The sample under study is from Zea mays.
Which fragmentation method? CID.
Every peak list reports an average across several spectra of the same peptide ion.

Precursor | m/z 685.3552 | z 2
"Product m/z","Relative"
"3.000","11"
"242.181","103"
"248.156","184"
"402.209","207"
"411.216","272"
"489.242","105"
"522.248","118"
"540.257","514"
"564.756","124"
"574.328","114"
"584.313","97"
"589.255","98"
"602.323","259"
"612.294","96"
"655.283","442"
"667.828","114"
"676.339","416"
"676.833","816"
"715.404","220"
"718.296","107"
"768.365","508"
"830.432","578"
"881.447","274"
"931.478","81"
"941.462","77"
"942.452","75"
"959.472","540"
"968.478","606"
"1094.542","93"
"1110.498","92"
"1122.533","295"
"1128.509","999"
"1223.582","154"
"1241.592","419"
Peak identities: 248.156 is y2 +TK; 411.216 is y3 +Y; 540.257 is y4 +E; 655.283 is y5 +D; 768.365 is y6 +L; 881.447 is y7 +L; 968.478 is y8 +S; 1128.509 is y9 +C[+57.0215]; 564.756 is y9²⁺; 1241.592 is y10 +L; 242.181 is b2 +KL; 402.209 is b3 +C[+57.0215]; 489.242 is b4 +S; 602.323 is b5 +L; 715.404 is b6 +L; 830.432 is b7 +D; 959.472 is b8 +E; 1122.533 is b9 +Y; 1223.582 is b10 +T; 612.294 is b10²⁺; 522.248 is y4-H2O; 1110.498 is y9-H2O; 584.313 is b5-H2O; 941.462 is b8-H2O; 942.452 is b8-NH3; 574.328 is a5; 931.478 is a8; 1094.542 is a9; 676.339 is precursor-H2O²⁺; 676.833 is precursor-NH3²⁺
Candidate peptides:
- KLC[+57.0215]SLLDEYTK (very high, 99%)
Calculated mass: 1368.6959 Da | Intensity explained: 96% | Protein match: Large ribosomal subunit protein uL10 (RP-P0, O24573) | Protein positions: 17-27 | Order not shown by the fragments: none